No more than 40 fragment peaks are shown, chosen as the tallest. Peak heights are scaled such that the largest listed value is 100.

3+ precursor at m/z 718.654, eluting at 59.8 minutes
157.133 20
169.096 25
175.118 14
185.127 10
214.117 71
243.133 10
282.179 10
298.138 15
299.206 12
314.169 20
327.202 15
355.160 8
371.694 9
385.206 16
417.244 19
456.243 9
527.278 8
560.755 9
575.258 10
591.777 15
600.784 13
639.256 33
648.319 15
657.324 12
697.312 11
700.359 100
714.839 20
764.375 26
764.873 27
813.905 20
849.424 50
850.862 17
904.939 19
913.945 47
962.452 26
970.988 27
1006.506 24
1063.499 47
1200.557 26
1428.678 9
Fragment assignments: 175.118 y1 | 639.256 y5 | 560.755 y10(2+) | 697.312 b7 | 575.258 y5-64
Shortlist:
1. DAPEQGVYSSPAEAIM(+15.99)AMDR, probability 30%
2. DAPEQGVYSSPAEAIMAM(+15.99)DR, probability 25%
3. another sequence or form, probability 45%
The fragments leave the site open.
Precursor neutral mass: 2152.940 Da
Probably co-isolated: AAALEAVVDLHTFDPADLER/3 at m/z 718.37, with 214.117 b3 | 327.202 b4 | 417.244 y3 | 456.243 b5 | 700.359 y6 | 962.452 y8 | 1063.499 y9 | 1200.557 y10 | 1428.678 y12

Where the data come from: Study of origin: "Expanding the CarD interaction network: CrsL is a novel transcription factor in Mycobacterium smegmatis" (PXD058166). Sampled organism(s): Mycolicibacterium smegmatis. The sample: material: cells; genotype: CarD-FLAG; treatment: anhydrotetracycline induction; dose: 1 ng/mL anhydrotetracycline; time: stationary phase (24 h); medium: Middlebrook 7H9 with 0.2% glycerol and 0.05% Tween 80; extract: anti-FLAG immunoprecipitation eluate. Protease: trypsin. Fragmentation: HCD; instrument: Orbitrap Fusion Lumos.